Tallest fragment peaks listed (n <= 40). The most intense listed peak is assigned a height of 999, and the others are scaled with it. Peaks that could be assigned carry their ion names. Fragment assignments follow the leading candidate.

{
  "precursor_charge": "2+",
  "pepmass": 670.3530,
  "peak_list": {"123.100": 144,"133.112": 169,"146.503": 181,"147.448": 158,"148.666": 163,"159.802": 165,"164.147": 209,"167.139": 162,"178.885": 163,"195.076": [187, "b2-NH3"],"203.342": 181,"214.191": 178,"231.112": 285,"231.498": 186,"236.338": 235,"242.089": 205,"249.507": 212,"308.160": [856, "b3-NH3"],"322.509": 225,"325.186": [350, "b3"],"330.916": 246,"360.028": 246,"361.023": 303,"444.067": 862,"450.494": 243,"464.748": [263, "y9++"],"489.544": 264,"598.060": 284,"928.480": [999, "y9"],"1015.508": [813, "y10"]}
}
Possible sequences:
  NPLSPNSGQANLK - 60%

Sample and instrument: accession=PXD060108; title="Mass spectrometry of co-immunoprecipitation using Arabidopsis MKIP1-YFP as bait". The biological source of the sample is Arabidopsis thaliana. Experimental condition: strain: Col-0; extract: anti-YFP co-immunoprecipitate. The proteins had been digested by trypsin. Data acquired on Q Exactive. Note that fragments of known charge are reported as if singly charged.